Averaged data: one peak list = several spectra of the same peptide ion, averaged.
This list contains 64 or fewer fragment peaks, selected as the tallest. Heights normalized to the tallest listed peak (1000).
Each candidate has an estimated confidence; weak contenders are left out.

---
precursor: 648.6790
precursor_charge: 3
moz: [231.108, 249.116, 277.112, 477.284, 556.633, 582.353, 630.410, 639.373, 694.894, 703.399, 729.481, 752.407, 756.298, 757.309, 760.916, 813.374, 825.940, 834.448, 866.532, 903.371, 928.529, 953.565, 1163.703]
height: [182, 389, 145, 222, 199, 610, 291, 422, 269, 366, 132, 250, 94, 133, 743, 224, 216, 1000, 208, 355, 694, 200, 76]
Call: EFFDQNPLSHVGLVTIK
Chance of being right: 0.99
Modifications: none
Calculated monoisotopic mass: 1943.0153 Da
Matched intensity: 77%
Cleavages seen: 9 of 16
Matched peaks:
834.448  y15++
760.916  y14++
582.353  y11++
639.373  y12++
249.116  a2+
703.399  y13++
630.410  y6+
694.894  y13-NH3++
752.407  y14-NH3++
477.284  y9++
825.940  y15-NH3++
866.532  y8+
953.565  y9+
556.633  y15+++
277.112  b2+
729.481  y7+
1163.703  y11+

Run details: The sample was obtained from Zea mays. Fragmented using CID.